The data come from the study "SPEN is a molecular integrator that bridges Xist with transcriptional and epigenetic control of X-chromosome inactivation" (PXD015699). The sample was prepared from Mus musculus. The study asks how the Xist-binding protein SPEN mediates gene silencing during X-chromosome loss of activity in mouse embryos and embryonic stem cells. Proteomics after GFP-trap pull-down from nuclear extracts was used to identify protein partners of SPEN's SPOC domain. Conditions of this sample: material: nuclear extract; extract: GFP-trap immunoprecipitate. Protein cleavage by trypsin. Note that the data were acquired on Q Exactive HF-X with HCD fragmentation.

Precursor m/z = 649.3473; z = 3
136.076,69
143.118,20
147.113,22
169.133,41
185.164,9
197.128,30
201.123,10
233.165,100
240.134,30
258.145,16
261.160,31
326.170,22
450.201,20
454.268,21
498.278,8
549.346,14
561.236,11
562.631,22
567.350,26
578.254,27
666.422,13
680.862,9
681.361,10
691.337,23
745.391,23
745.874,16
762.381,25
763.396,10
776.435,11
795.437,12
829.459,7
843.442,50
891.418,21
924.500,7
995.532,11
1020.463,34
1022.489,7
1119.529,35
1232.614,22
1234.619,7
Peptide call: IFPVEKLVEEAIQCAEK [99%]
Modified residues: none
Formula: C88H144N20O27S
Calculated mass: 1945.0231 Da
Precursor mass error: -1.5 ppm
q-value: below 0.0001
From protein: Enoyl-CoA hydratase, mitochondrial (Echs1, Q8BH95)
Location: 212-228
Species: Mus musculus
Precursor neutral mass: 1945.020 Da
Stretches of unproven order: I1-F2, P3-V4, C14-E16
Marked peaks: 147.113: y1 +K; 450.201: y4 +CAE; 578.254: y5 +Q; 691.337: y6 +I; 762.381: y7 +A; 891.418: y8 +E; 1020.463: y9 +E; 1119.529: y10 +V; 1232.614: y11 +L; 680.862: y12++ +K; 745.391: y13++ +E; 843.442: y15++ +PV; 562.631: y15+++; 261.160: b2 +IF; 258.145: y2-H2O; 561.236: y5-NH3; 233.165: a2; 169.133: PV-CO internal; 197.128: PV internal; 326.170: PVE internal; 454.268: PVEK internal; 567.350: PVEKL internal; 666.422: PVEKLV internal; 681.361: y12++ isotope